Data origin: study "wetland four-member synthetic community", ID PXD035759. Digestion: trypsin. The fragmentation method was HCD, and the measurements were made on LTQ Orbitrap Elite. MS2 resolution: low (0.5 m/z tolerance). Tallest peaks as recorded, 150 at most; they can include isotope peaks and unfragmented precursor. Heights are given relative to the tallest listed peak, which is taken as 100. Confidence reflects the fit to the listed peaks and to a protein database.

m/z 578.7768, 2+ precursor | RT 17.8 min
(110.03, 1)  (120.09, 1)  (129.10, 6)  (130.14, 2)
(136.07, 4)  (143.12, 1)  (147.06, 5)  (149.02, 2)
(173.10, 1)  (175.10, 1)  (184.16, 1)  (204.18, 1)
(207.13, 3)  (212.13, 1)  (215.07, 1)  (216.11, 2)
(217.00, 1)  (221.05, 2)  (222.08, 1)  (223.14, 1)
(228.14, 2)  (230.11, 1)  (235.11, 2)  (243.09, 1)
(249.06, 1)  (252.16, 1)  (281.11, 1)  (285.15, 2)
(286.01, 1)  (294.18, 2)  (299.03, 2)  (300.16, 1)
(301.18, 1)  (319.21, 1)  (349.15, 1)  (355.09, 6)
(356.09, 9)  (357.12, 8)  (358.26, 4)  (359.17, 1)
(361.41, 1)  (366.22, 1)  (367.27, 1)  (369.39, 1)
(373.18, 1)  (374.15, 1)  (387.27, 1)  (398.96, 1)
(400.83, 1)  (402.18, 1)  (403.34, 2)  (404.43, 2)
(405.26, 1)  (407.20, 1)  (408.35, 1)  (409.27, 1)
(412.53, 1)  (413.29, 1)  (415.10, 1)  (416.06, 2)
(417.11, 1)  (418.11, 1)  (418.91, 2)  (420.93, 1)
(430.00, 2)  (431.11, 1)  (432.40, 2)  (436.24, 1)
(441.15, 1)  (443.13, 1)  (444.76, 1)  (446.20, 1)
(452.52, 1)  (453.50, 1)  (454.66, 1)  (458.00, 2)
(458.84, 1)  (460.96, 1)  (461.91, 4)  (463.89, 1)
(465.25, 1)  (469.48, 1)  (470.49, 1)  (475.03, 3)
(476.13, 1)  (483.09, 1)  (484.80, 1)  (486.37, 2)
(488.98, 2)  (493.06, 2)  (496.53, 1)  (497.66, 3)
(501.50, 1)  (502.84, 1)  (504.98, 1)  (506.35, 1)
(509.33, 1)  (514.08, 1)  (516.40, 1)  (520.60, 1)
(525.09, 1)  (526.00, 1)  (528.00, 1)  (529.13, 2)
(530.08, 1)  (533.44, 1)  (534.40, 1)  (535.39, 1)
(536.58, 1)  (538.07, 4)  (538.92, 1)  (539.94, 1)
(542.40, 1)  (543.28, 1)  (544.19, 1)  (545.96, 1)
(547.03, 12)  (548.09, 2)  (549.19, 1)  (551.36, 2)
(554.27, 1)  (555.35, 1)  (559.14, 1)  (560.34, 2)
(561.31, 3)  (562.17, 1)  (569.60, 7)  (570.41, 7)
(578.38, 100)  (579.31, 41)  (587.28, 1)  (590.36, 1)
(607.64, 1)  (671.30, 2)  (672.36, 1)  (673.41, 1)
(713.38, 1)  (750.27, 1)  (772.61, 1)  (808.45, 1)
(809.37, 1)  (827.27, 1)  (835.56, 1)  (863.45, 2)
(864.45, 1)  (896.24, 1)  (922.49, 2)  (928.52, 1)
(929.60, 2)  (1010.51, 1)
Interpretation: YANHTYLM[Oxidation]K
Assignment confidence: 0.99
Other candidates: none
Formula: C52H77N13O15S
Precursor error: +0.7 ppm
Bond coverage: 7 of 8
Protein: Fructose-bisphosphate aldolase (Ccel_2222, B8I4R0)
Location: 56-64
Species: Ruminiclostridium cellulolyticum
Order taken from the database: Y1-A2
Ions assigned:
569.60: precursor-H2O++
129.10: y1-H2O
147.06: y1
461.91: y7++
207.13: a2
294.18: y2
671.30: y5
486.37: b4
922.49: y7
863.45: b7
235.11: b2
808.45: y6
110.03: imm. H
1010.51: b8
407.20: y3
750.27: b6
864.45: b7 iso1
587.28: b5
809.37: y6 iso1
349.15: b3
672.36: y5 iso1